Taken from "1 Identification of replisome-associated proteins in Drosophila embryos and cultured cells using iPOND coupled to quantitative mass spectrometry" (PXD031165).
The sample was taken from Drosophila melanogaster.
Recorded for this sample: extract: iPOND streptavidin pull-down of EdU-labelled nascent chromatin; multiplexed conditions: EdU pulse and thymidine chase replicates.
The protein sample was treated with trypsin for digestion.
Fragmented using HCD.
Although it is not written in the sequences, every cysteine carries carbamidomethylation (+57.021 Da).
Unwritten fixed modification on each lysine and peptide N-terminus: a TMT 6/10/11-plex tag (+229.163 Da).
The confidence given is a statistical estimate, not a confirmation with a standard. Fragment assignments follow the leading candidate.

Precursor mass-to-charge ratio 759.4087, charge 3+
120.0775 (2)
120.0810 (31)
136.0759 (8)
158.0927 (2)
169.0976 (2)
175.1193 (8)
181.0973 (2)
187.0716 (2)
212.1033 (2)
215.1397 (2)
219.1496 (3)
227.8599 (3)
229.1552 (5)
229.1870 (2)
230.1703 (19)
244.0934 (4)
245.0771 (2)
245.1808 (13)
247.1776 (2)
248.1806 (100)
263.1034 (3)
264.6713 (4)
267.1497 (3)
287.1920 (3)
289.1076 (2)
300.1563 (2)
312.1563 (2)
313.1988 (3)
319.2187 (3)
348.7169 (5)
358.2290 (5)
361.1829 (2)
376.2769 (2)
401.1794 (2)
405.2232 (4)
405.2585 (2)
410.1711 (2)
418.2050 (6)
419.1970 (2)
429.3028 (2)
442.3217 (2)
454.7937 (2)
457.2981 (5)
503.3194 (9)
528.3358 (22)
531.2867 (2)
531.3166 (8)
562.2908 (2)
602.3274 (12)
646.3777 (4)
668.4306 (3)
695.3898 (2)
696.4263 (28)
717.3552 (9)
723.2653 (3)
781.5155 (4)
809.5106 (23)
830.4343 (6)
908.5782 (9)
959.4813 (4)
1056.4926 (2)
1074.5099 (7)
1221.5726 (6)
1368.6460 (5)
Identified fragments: y(1) 175.1193, y(3) 361.1829, y(3)^2+ 181.0973, y(4) 418.2050, y(5) 531.2867, y(6) 602.3274, y(7) 717.3552, y(8) 830.4343, y(9) 959.4813, y(10) 1074.5099, y(11) 1221.5726, y(12) 1368.6460, b(1) 358.2290, b(2) 457.2981, b(3) 528.3358, b(5) 696.4263, b(6) 809.5106, b(7) 908.5782, y(1)-NH3 158.0927, y(4)-NH3 401.1794, y(10)-H2O 1056.4926, a(2) 429.3028, a(5) 668.4306, a(6) 781.5155, internal-AP 169.0976, internal-DA 187.0716, internal-GGE 244.0934, internal-DE 245.0771, internal-FD 263.1034, internal-IDA 300.1563, internal-FFD 410.1711, F immonium 120.0810, whole tag 230.1703
Rank 1: QVAPAIVFFDEIDAIGGER
Probability correct: 99%
PTMs: only the fixed ones | Chemical formula: C101[13C]4H163N24[15N]O31 | Calculated mass: 2275.2051 Da | Mass error: -0.4 ppm | Explained intensity: 54% | Bonds covered: 16 of 18 | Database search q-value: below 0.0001 | Neutral mass: 2275.204 Da | Stretches of unproven order: P4-A5, G17-E18